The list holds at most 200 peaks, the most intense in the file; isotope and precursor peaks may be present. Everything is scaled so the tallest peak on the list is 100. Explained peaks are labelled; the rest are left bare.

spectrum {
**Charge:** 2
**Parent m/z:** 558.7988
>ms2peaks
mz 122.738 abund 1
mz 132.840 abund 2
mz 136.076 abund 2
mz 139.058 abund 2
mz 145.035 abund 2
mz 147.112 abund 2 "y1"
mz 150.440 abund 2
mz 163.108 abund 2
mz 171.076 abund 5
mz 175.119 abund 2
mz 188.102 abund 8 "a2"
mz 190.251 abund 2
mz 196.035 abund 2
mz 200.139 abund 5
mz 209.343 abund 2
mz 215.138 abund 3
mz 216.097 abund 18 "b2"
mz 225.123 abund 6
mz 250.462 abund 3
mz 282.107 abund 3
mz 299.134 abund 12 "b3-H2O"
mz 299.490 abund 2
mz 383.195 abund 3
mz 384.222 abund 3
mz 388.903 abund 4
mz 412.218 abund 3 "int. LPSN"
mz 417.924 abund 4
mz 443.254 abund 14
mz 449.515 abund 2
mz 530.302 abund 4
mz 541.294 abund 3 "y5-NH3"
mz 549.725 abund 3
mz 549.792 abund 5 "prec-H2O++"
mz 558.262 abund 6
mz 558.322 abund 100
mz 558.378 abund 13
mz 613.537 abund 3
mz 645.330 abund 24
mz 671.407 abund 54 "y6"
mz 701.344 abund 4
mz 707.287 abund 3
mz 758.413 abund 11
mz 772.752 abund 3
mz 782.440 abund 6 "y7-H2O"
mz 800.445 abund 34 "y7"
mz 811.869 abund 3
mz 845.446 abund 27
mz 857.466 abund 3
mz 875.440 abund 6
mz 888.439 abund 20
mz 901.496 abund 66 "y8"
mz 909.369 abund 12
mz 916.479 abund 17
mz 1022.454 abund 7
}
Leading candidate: NTTELPSNIK
Match probability: 0.90
Explained intensity: 38% | Bonds covered: 4 of 9

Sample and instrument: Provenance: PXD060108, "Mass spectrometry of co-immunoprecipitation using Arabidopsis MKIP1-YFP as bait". The sample was taken from Arabidopsis thaliana. Sample details: strain: Col-0; extract: anti-YFP co-immunoprecipitate. Digestion: trypsin. Which instrument? Q Exactive. The peak lists were processed by MaxQuant, which moves fragments of known charge to their 1+ m/z.